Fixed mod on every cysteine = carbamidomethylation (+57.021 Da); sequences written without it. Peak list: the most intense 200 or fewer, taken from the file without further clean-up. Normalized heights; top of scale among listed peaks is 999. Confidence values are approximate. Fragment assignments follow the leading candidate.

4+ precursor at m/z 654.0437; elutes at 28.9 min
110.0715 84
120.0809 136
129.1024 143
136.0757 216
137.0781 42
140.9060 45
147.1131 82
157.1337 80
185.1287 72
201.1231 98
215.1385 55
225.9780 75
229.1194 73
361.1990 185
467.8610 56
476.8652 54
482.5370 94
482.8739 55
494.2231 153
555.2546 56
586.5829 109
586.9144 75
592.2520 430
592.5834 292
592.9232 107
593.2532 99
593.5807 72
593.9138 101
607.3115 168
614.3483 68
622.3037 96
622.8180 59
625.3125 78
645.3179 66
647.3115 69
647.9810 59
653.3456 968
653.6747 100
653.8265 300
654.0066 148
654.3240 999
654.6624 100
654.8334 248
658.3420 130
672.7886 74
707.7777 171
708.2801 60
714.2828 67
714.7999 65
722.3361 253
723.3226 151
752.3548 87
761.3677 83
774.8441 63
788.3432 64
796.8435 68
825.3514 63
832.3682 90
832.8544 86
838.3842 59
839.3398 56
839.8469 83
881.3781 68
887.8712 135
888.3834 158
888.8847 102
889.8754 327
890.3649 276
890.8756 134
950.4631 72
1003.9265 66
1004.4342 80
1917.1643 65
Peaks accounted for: 110.0715 -> imm(H) | 120.0809 -> imm(F) | 129.1024 -> y1-18 | 136.0757 -> imm(Y) | 137.0781 -> imm(Y)+i | 147.1131 -> y1 | 201.1231 -> y2-17 | 482.5370 -> b11(3+) | 482.8739 -> b11(3+)+i | 494.2231 -> y4 | 607.3115 -> y5 | 658.3420 -> y6-64 | 672.7886 -> b10(2+) | 714.7999 -> b11-17(2+) | 722.3361 -> y6 | 796.8435 -> b12(2+) | 832.3682 -> b13(2+) | 889.8754 -> b14(2+) | 950.4631 -> y8 | 1003.9265 -> b16(2+) | 1004.4342 -> b16(2+)+i
Assignment: NYQHHNYSHYTFADLDLEM(+15.99)AK [90%]
Modifications: oxidation on M19 | Molecular formula: C116H161N31O37S | Calculated mass: 2612.1390 Da | Mass error: +2.5 ppm | Explained intensity: 25% | Cleavages seen: 9 of 20 | Measured neutral mass: 2612.146 Da

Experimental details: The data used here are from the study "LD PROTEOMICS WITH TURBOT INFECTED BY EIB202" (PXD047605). Origin (species): Scophthalmus maximus. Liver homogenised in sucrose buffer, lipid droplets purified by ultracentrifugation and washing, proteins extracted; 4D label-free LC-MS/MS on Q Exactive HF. Recorded for this sample: material: liver lipid droplets; time: 48 hours post-injection; treatment: PBS injection (control). Digestion of the proteins employed trypsin. Data were collected with HCD fragmentation on Q Exactive HF.